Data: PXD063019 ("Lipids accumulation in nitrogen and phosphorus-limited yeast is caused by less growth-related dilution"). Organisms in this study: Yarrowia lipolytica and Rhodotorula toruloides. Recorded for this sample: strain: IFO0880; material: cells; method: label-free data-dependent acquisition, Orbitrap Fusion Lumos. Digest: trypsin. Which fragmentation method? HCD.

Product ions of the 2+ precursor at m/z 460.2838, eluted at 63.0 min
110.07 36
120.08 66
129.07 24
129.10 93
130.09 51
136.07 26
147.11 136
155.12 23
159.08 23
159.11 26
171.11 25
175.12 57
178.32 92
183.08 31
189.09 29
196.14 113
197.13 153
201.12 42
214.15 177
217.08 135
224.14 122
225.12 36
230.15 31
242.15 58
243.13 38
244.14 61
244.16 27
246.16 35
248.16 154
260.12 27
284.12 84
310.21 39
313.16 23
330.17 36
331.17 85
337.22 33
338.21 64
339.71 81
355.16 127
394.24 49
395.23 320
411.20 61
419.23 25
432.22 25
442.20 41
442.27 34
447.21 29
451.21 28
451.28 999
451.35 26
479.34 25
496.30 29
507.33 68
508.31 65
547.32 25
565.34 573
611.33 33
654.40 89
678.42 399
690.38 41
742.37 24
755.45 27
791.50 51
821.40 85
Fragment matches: {"120.08": "immonium F", "129.10": "y1-H2O+", "130.09": "y1-NH3+", "147.11": "y1+", "171.11": "internal IG", "214.15": "a2+", "224.14": "b2-H2O+", "225.12": "b2-NH3+", "230.15": "y2-H2O+", "242.15": "b2+", "248.16": "y2+", "337.22": "b3-H2O+", "338.21": "b3-NH3+", "339.71": "y6++", "394.24": "b4-H2O+", "395.23": "y3+", "419.23": "internal GIFT", "451.28": "parent-H2O++", "507.33": "b5-H2O+", "508.31": "y4+", "547.32": "y5-H2O+", "565.34": "y5+", "654.40": "b6-H2O+", "678.42": "y6+", "755.45": "b7-H2O+", "791.50": "y7+"}
Top candidate: QLIGIFTK (very strong)
Chemical formula: C44H74N10O11
Precursor mass error: -0.9 ppm
Intensity explained: 67%
Bond coverage: 7 of 7
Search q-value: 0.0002
Precursor neutral mass: 918.553 Da